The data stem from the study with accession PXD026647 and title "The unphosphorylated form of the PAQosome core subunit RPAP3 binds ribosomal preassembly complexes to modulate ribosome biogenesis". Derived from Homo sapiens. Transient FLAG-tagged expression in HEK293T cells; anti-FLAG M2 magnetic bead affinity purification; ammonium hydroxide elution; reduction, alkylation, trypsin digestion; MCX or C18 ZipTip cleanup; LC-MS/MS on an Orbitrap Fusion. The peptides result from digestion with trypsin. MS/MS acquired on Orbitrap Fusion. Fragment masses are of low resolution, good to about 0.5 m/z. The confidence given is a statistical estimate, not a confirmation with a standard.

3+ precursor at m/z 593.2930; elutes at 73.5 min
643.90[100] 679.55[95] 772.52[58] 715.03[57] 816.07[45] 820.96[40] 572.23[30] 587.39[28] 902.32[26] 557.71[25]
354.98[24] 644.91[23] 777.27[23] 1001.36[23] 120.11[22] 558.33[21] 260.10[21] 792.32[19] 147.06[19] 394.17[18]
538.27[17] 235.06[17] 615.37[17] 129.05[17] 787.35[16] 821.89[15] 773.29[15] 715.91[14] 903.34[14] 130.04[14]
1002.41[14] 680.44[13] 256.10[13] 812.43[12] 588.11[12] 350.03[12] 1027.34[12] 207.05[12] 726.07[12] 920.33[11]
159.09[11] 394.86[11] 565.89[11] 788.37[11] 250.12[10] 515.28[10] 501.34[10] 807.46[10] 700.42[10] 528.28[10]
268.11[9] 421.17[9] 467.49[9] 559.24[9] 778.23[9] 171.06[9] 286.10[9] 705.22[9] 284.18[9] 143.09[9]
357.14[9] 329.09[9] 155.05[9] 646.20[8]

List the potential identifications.
1. M[Oxidation]SDAAGDIVDIREEIK (prob. 99%)

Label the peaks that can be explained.
129.05: y1-H2O | 147.06: y1 | 207.05: a2 | 235.06: b2 | 260.10: y2 | 350.03: b3 | 421.17: b4 | 501.34: y8++ | 557.71: y9++ | 587.39: p-H2O+++ | 615.37: y10++ | 643.90: y11++ | 646.20: b7-H2O | 679.55: y12++ | 715.03: y13++ | 772.52: y14++ | 777.27: b8 | 778.23: b8 isotope | 787.35: y6 | 816.07: y15++ | 902.32: y7 | 903.34: y7 isotope | 1001.36: y8 | 1002.41: y8 isotope